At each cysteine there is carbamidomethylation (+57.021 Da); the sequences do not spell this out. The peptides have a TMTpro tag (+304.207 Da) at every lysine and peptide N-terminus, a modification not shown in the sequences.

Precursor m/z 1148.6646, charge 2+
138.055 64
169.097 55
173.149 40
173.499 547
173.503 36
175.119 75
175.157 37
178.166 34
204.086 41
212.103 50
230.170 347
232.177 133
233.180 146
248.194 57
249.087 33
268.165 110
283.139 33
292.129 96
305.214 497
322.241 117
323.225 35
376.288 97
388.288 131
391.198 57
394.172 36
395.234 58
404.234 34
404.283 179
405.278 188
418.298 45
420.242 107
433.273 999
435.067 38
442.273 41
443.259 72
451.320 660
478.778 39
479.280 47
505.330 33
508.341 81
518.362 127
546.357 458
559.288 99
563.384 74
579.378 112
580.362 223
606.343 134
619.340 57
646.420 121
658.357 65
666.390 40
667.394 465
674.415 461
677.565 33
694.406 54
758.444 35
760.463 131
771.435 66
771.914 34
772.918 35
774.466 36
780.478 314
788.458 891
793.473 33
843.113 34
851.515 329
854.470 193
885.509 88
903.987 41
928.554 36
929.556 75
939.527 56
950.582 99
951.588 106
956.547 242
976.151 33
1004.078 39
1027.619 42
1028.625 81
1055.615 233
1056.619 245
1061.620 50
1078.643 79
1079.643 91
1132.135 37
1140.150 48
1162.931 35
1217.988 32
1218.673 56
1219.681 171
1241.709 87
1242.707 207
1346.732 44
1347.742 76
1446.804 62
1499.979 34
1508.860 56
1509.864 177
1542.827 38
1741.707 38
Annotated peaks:
m/z 433.273: b1+
m/z 788.458: b4+
m/z 451.320: y1+
m/z 305.214: whole tag
m/z 667.394: y3+
m/z 674.415: b3+
m/z 546.357: b2+
m/z 851.515: y5+
m/z 780.478: y4+
m/z 1056.619: b7+ isotope
m/z 956.547: b6+
m/z 1055.615: b7+
m/z 580.362: y2+
m/z 405.278: a1+
m/z 760.463: a4+
m/z 518.362: a2+
m/z 646.420: a3+
m/z 268.165: int. PAV
m/z 951.588: y6+ isotope
m/z 559.288: int. PAVYQ
m/z 950.582: y6+
m/z 292.129: int. YQ
m/z 1079.643: y7+ isotope
m/z 885.509: b5+
m/z 1241.709: y8+
m/z 1078.643: y7+
m/z 771.435: b4-NH3+
m/z 658.357: int. PAVYQV
m/z 391.198: int. VYQ
m/z 939.527: b6-NH3+
m/z 1508.860: y11+
m/z 1218.673: b8+
m/z 169.097: int. PA
m/z 1061.620: y7-NH3+
m/z 212.103: int. NP
m/z 1140.150: precursor-NH3++
m/z 1346.732: b9+
m/z 1027.619: a7+
m/z 928.554: a6+
m/z 283.139: int. NPA
Proposed sequence: QLQNPAVYQVALSEK (99%)
Mods: only the fixed ones
Elemental formula: C91[13C]14H172N22[15N]4O30
Calculated monoisotopic mass: 2295.3084 Da
Mass error: +2.7 ppm
Intensity explained: 63%
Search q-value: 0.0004
Order not shown by the fragments: none
Further peaks fit a co-eluting peptide: VSDFGQMASGMSVDAGK/2 at m/z 1148.08, with y2+ 508.341, y3+ 579.378, b3+ 606.343, y4+ 694.406, y5+ 793.473

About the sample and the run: Material from Rattus norvegicus was analysed. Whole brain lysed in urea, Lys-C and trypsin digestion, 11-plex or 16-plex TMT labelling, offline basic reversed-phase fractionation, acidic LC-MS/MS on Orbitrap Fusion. The digest was prepared with trypsin. How were the spectra acquired? On Orbitrap Fusion, using HCD.